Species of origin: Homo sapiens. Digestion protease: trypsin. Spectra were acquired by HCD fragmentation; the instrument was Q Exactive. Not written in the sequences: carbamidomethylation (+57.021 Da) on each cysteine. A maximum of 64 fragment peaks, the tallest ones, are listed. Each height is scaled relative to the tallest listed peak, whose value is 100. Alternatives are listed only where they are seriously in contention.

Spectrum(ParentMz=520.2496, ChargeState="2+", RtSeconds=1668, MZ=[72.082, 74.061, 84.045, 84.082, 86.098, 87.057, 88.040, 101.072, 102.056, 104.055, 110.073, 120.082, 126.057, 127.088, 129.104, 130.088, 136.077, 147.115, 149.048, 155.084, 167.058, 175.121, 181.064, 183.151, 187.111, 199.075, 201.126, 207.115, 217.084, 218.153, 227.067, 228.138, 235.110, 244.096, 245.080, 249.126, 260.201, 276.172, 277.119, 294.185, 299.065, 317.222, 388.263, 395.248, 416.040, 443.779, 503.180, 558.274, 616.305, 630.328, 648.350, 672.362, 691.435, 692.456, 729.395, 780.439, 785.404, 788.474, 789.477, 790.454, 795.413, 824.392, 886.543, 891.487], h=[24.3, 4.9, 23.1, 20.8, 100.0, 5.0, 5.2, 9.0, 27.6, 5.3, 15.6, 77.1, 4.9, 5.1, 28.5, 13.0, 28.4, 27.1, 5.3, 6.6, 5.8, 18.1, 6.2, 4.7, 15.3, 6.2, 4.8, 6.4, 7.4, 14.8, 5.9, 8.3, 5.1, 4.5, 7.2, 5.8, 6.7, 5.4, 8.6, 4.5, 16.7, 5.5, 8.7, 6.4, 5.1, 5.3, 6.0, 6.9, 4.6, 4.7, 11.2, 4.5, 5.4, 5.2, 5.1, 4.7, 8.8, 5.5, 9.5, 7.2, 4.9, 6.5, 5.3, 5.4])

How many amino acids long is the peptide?
The peptide has 9 residues.

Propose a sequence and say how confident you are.
* EDFEMAVAK (0.99)

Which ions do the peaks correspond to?
imm(F)	120.082
y1-H2O	129.104
a1	102.056
y1	147.115
imm(V)	72.082
imm(E-H2O)	84.045
imm(K-NH3)	84.082
y2	218.153
y1-NH3	130.088
y6	648.350
y4	388.263
a2	217.084
b2	245.080
b4-H2O	503.180
b2-H2O	227.067
y3	317.222
imm(M)	104.055
imm(D)	88.040
y7	795.413
y2-NH3	201.126
y6-H2O	630.328

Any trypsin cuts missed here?
No missed cleavages.